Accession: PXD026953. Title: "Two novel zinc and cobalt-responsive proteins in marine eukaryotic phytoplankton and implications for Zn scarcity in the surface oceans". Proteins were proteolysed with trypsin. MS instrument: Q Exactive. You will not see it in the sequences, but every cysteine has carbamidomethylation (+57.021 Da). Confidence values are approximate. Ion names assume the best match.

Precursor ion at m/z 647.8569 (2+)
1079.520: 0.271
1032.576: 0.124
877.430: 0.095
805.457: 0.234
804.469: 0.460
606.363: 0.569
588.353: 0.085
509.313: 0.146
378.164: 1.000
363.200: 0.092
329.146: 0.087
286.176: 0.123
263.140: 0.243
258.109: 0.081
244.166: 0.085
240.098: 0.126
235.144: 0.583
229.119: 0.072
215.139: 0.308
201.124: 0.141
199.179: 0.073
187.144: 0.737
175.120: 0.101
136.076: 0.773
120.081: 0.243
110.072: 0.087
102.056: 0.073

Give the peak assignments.
136.076 (imm. Y); 201.124 (internal DL-CO); 229.119 (internal DL); 235.144 (a2); 244.166 (y2); 263.140 (b2); 378.164 (b3); 509.313 (y5); 606.363 (y6); 804.469 (y8); 1032.576 (y10)

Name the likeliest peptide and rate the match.
  YVDLPTPPPAPK: very high

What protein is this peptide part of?
Uncharacterized protein (THAPSDRAFT_9394, B8CB74, Thalassiosira pseudonana), residues 107 to 118.

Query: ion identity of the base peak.
The ion at m/z 378.164 is b3, corresponding to the first 3 residues (YVD), charge 1+.